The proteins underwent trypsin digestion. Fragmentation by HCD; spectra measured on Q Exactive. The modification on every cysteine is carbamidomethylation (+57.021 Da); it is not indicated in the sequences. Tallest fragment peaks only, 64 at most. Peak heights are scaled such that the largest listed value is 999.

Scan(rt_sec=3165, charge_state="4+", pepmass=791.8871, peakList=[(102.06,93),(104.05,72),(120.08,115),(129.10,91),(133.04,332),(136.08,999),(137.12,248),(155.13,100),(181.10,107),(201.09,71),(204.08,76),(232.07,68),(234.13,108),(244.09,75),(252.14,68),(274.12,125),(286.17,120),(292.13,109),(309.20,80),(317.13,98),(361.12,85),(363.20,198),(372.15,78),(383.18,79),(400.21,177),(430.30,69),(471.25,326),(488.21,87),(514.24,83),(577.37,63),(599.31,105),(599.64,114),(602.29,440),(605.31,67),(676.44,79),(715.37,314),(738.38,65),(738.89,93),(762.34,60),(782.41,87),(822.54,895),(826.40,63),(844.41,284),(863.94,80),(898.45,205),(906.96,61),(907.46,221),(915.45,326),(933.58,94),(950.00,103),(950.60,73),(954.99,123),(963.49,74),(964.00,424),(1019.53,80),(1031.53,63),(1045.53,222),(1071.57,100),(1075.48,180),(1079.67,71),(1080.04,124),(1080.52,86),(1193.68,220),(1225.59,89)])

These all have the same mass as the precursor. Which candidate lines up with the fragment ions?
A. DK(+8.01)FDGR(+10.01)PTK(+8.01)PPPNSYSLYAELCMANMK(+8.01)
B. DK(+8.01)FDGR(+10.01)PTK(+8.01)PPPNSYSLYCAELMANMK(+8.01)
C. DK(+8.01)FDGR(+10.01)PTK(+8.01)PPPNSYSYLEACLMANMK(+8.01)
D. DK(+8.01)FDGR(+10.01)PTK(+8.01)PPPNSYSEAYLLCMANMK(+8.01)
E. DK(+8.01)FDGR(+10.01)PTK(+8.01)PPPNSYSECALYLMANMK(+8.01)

Answer B: DK(+8.01)FDGR(+10.01)PTK(+8.01)PPPNSYSLYCAELMANMK(+8.01).

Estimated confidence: 0.99
Labelled peaks: [(102.06, "imm. E"), (104.05, "imm. M"), (120.08, "imm. F"), (133.04, "imm. C(cam)"), (136.08, "imm. Y"), (137.12, "y1-H2O"), (155.13, "y1"), (201.09, "internal AE"), (204.08, "internal CA-CO"), (232.07, "internal CA"), (234.13, "b2-H2O"), (252.14, "b2"), (286.17, "y2"), (317.13, "internal MAN"), (361.12, "internal CAE"), (383.18, "y3-NH3"), (400.21, "y3"), (471.25, "y4"), (514.24, "b4"), (602.29, "y5"), (605.31, "b16³⁺"), (715.37, "y6"), (738.89, "b13²⁺"), (782.41, "b14²⁺"), (826.40, "y7-H2O"), (844.41, "y7"), (863.94, "b15²⁺"), (898.45, "b16-H2O²⁺"), (907.46, "b16²⁺"), (915.45, "y8"), (954.99, "b17-H2O²⁺"), (964.00, "b17²⁺"), (1045.53, "b18²⁺"), (1071.57, "b9"), (1075.48, "y9"), (1225.59, "b21²⁺")]